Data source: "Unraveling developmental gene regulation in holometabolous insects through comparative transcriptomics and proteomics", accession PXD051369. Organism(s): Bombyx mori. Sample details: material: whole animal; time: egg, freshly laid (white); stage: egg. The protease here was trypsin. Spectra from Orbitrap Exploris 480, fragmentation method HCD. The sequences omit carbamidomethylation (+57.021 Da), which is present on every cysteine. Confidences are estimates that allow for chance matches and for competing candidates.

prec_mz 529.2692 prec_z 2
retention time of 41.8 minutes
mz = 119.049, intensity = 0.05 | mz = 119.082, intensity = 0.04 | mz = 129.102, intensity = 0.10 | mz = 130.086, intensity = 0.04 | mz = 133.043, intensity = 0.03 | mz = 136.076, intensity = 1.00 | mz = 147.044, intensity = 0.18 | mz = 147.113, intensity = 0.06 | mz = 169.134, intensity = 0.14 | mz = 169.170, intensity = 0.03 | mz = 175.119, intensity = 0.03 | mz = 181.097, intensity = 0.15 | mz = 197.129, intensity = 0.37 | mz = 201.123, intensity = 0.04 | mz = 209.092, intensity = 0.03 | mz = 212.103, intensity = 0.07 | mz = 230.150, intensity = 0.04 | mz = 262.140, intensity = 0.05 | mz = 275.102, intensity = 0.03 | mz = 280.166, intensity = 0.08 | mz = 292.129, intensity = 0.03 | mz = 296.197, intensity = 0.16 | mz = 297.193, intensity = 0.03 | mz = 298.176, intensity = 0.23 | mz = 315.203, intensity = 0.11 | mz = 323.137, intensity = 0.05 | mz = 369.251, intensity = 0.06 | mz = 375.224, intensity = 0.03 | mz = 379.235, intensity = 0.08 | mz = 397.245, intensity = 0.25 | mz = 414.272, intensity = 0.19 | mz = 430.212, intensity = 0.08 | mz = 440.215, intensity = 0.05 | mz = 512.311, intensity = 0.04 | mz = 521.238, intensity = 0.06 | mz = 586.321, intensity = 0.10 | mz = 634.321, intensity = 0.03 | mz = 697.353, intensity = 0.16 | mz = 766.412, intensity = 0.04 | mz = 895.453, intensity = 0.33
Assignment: YQPT(-h2o)PNIDK, 0.75; else anything else, 0.25
Neutral mass: 1056.524 Da
Interpreted peaks: 147.113 y1 | 262.140 y2 | 375.224 y3 | 586.321 y5 | 766.412 y7 | 292.129 b2 | 129.102 y1-H2O | 130.086 y1-NH3 | 275.102 b2-NH3 | 440.215 internal PNID | 136.076 imm(Y)